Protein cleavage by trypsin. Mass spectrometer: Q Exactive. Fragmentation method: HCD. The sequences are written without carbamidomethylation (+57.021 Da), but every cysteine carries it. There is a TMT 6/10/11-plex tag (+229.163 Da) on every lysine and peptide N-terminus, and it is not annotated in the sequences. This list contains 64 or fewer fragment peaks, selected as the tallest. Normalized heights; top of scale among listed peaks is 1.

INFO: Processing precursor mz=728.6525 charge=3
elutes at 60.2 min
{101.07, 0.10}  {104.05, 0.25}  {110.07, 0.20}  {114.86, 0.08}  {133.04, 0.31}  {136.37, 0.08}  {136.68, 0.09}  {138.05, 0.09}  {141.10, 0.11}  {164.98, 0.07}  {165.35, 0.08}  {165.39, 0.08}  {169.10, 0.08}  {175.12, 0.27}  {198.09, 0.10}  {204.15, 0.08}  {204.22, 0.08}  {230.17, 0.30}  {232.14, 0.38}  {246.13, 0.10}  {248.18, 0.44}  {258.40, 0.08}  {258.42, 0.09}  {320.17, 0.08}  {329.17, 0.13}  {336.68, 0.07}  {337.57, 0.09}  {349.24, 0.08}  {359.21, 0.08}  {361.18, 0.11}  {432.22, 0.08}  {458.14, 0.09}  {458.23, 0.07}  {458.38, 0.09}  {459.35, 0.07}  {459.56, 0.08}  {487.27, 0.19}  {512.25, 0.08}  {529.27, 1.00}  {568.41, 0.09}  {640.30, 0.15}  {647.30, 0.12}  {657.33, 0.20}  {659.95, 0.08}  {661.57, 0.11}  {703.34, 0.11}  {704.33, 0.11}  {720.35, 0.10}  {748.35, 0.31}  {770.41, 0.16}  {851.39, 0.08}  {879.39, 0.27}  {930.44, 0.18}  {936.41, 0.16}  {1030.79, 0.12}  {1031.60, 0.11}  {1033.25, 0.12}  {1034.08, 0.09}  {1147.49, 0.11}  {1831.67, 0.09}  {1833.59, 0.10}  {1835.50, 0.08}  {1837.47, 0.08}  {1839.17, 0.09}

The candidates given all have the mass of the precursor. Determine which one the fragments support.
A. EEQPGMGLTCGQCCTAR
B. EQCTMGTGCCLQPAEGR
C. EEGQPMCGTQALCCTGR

B fits best. The b and y ion matches total 2 for A, 15 for B and 3 for C.

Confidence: secure, 99%
Assignments:
imm. Q: 101.07
imm. M: 104.05
imm. C(cam): 133.04
int. PA-CO: 141.10
int. PA: 169.10
y1: 175.12
intact tag: 230.17
y2: 232.14
y6-H2O^2+: 320.17
b1: 359.21
y3: 361.18
y4: 432.22
b2: 487.27
y5-NH3: 512.25
y5: 529.27
y6-NH3: 640.30
b3: 647.30
y6: 657.33
a4: 720.35
b4: 748.35
y7: 770.41
a5: 851.39
b5: 879.39
y8: 930.44
b6: 936.41
y10: 1147.49